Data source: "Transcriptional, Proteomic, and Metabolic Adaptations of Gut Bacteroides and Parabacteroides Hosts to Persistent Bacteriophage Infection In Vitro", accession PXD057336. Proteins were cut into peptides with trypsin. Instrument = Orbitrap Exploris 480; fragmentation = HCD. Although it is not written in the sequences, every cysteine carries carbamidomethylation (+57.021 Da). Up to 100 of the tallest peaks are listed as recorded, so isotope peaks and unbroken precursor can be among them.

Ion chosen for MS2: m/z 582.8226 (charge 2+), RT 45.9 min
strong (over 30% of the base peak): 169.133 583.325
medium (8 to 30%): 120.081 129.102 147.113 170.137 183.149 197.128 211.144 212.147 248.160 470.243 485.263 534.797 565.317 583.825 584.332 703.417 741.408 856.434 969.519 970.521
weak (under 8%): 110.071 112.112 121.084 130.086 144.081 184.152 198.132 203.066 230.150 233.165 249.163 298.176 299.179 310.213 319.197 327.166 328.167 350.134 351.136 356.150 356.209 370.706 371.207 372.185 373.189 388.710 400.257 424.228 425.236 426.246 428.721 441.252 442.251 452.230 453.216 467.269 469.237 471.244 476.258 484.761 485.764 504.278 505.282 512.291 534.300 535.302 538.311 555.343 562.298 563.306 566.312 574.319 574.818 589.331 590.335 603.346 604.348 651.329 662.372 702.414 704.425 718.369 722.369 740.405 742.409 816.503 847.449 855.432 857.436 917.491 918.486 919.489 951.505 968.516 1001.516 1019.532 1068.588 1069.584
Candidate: PVLDHVNAATK
Estimated confidence: 99%
Monoisotopic mass: 1163.6299 Da
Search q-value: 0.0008
Peptide ends: one end was not made by the enzyme
Peak annotations: 110.071 (H immonium), 129.102 (y1-H2O), 130.086 (y1-NH3), 147.113 (y1), 169.133 (a2), 170.137 (a2 13C), 197.128 (b2), 198.132 (b2 13C), 230.150 (y2-H2O), 248.160 (y2), 249.163 (y2 13C), 310.213 (b3), 319.197 (y3), 370.706 (y7 2+), 484.761 (y9 2+), 504.278 (y5), 505.282 (y5 13C), 534.300 (y10 2+), 562.298 (b5), 603.346 (y6), 740.405 (y7), 855.432 (y8), 917.491 (b9), 968.516 (y9)